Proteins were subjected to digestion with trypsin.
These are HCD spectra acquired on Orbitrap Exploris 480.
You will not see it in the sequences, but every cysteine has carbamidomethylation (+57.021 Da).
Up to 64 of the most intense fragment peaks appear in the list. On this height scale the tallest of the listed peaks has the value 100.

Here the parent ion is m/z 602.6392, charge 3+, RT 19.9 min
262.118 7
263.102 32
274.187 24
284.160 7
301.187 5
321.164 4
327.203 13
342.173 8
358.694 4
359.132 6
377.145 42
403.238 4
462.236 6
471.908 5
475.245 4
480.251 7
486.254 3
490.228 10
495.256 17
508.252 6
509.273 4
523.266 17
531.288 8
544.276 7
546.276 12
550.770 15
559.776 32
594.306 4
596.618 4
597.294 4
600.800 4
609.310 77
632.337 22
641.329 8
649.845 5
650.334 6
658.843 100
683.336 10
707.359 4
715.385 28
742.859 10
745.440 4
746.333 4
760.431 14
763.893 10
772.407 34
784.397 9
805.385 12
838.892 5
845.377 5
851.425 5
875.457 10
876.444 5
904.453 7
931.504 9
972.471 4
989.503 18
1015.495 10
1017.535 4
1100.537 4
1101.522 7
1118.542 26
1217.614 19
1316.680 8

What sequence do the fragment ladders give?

In neutral form, the 3+ precursor at m/z 602.6392 has a mass of 1804.896 Da.

y-ion ladder, read starting at the C-terminus, from H2O plus a proton (19.018):
y2 274.187: +255.169 = perhaps R + V (order unknown)
y4 531.288: +257.101 = perhaps A + W, or C(+57.02) + P, or E + Q (order unknown)
y5 632.337: +101.049 = T
y6 760.431: +128.094 = K
y7 875.457: +115.026 = D
y8 989.503: +114.046 = N
y9 1118.542: +129.039 = E
y10 1217.614: +99.072 = V
y11 1316.680: +99.066 = V
Last y -> MH+ (whole peptide): 489.22 = an unassigned stretch

The b-ion series, read from the N-terminus, with a start of 1.007 (one proton):
b2 263.102: +262.095 = perhaps D + F, or M + M (order unknown)
b3 377.145: +114.043 = N
b4 490.228: +113.083 = L/I

Together the steps give [262.095 Da]NLVVENDKT[257.101 Da][255.169 Da], with each open stretch written as its mass. Read L as L or I.

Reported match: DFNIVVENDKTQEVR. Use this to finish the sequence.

DF weighs 262.095, for the gap of 262.095.
QE weighs 257.101, for the gap of 257.101.
VR weighs 255.170, for the gap of 255.169.
The whole peptide comes to 1804.896 Da, against 1804.896 measured.

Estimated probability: 99%
Fragment annotation: 658.843 = y11++, 609.310 = y10++, 377.145 = b3, 772.407 = y13++, 263.102 = b2, 559.776 = y9++, 715.385 = y12++, 1118.542 = y9, 274.187 = y2, 632.337 = y5, 1217.614 = y10, 989.503 = y8, 495.256 = y8++, 550.770 = y9-H2O++, 760.431 = y6, 327.203 = internal NIV, 875.457 = y7, 490.228 = b4, 763.893 = y13-NH3++, 1316.680 = y11, 531.288 = y4, 262.118 = internal FN, 1101.522 = y9-NH3, 462.236 = a4, 650.334 = y11-NH3++, 359.132 = b3-H2O, 600.800 = y10-NH3++, 972.471 = y8-NH3, 1100.537 = y9-H2O